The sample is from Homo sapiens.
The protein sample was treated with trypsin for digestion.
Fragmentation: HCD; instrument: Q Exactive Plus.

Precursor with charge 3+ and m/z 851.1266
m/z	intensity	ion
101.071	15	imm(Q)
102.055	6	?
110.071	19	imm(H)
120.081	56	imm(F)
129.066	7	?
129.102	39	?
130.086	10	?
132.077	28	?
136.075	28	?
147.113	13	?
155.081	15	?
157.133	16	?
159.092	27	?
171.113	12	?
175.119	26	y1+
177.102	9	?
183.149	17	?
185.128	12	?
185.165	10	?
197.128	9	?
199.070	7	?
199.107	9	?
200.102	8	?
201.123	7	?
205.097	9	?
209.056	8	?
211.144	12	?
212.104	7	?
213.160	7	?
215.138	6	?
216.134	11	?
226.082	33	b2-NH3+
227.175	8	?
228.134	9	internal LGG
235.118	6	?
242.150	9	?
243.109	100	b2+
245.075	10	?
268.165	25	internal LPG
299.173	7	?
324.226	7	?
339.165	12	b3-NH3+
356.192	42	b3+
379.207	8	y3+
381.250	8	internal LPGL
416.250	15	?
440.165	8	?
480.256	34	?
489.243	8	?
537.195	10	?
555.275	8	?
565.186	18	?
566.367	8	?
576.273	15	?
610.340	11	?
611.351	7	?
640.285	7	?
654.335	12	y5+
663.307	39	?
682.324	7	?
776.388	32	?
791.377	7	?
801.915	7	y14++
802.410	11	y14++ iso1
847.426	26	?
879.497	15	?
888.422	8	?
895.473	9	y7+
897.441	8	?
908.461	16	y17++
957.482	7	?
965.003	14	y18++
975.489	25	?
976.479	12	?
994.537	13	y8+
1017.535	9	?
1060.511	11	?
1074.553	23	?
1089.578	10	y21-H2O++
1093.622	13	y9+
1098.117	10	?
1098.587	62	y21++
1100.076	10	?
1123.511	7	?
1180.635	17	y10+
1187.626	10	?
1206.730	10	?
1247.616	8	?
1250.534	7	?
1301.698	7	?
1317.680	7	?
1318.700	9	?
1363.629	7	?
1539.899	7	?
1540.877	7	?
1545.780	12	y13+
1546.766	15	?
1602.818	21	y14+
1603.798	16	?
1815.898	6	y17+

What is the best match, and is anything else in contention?
#1 NQLPGLLGGVGPMHSVVQLFQGFR [0.99]

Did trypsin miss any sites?
None were missed.

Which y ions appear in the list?
y1, y3, y5, y7, y8, y9, y10, y13, y14, y17, y18 and y21.

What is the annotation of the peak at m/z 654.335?
That's y5+ at m/z 654.335, in other words the last 5 residues (FQGFR), charge 1+.

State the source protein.
Autophagy-related protein 2 homolog A (ATG2A, Q2TAZ0), residues 1739 to 1762.